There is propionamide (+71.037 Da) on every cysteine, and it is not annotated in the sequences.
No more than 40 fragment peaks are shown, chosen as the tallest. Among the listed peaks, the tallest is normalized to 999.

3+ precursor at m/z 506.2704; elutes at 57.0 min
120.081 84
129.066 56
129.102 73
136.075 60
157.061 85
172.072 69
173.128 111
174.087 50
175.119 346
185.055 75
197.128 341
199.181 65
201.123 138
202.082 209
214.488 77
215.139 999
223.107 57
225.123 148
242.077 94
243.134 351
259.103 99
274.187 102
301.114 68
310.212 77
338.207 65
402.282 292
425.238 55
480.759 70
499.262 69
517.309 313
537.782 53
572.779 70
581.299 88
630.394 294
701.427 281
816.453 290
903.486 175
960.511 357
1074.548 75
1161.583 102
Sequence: ELISNGSDALDKVR, firm, 99%
Modifications: none
Molecular formula: C63H109N19O24
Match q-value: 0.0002
Neutral mass: 1515.789 Da
Order not fixed by the main ion series: E1-L2
Peak annotations: a2 = 215.139, y9 = 960.511, b2 = 243.134, y1 = 175.119, y4 = 517.309, y5 = 630.394, y3 = 402.282, y7 = 816.453, y6 = 701.427, SN internal = 202.082, y8 = 903.486, b2-H2O = 225.123, IS internal = 201.123, IS-CO internal = 173.128, y2 = 274.187, y11 = 1161.583, SNG internal = 259.103, y11^2 = 581.299, y10 = 1074.548, y9^2 = 480.759, y11-NH3^2 = 572.779, NG internal = 172.072, b3-H2O = 338.207, b4-H2O = 425.238, y10^2 = 537.782, SN-CO internal = 174.087

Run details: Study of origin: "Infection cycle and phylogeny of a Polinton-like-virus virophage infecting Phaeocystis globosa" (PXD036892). Recorded for this sample: method: Q Exactive HF. Protease: trypsin. Fragmentation method: HCD.